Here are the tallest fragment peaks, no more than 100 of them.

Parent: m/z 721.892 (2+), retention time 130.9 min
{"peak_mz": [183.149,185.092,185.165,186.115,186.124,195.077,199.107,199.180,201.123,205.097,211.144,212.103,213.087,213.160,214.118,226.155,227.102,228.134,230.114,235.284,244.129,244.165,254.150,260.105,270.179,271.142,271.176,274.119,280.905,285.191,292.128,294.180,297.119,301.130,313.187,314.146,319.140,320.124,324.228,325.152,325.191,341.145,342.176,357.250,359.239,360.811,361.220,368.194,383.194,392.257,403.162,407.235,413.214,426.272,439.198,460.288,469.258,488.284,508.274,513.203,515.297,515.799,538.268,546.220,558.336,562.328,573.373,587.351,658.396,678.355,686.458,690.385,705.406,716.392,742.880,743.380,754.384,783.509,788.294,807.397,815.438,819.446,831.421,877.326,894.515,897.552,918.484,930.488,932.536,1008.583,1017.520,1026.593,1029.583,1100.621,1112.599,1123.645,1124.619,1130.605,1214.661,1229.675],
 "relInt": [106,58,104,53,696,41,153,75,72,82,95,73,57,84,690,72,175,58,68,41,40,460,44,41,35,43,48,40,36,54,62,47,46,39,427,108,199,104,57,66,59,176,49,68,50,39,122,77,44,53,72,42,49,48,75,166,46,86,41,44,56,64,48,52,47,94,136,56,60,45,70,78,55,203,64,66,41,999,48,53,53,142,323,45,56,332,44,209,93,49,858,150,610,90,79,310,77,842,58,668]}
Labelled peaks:
y3: 359.239
y4: 488.284
y5: 587.351
y6: 716.392
y7: 831.421
y8: 930.488
y9: 1017.520
y10: 1130.605
y11: 1229.675
b2: 214.118
b3: 313.187
b4: 426.272
y2-NH3: 271.176
y10-H2O: 1112.599
a2: 186.124
a3: 285.191
Sequence: NVVLSVDEVEALR - 90%
Formula: C62H107N17O22
Calculated monoisotopic mass: 1441.7777 Da
Matched intensity: 39%
Cleavages seen: 9 of 12
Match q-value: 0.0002
Protein: UPF0251 protein CT0950 (CT0950, Q8KDU4)
Location: 36-48
Protein's organism: Chlorobaculum tepidum
Precursor neutral mass: 1441.769 Da
Residues the ladder does not order: N1-V2, A11-R13

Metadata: The sample under study is from Chlorobaculum tepidum TLS. Sample details: material: whole cell lysate; time: 40 hours post incubation. The proteins had been digested by trypsin. Fragmentation = HCD.